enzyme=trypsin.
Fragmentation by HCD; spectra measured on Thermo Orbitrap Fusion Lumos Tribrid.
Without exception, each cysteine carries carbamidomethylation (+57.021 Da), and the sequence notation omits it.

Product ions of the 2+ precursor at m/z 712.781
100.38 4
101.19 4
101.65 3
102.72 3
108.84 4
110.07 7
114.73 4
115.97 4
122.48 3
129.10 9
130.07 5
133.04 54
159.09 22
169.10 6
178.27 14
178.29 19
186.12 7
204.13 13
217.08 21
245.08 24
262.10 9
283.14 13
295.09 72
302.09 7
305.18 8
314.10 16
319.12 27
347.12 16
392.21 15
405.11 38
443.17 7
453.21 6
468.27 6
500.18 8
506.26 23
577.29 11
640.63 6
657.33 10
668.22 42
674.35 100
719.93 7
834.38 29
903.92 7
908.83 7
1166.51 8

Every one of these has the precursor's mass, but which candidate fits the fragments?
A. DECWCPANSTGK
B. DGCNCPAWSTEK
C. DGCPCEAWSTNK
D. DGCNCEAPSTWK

Answer: A
Ion matches (b and y): 9 for A, 0 for B, 0 for C and 0 for D.

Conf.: 0.99
Annotated peaks: {"129.10": "y1-H2O", "133.04": "imm C(cam)", "159.09": "imm W", "169.10": "int(PA)", "186.12": "y2-H2O", "204.13": "y2", "217.08": "a2", "245.08": "b2", "283.14": "int(PAN)", "305.18": "y3", "319.12": "int(CW-CO)", "347.12": "int(CW)", "392.21": "y4", "405.11": "b3", "443.17": "int(CPAN)", "506.26": "y5", "577.29": "y6", "657.33": "y7-NH3", "674.35": "y7", "834.38": "y8"}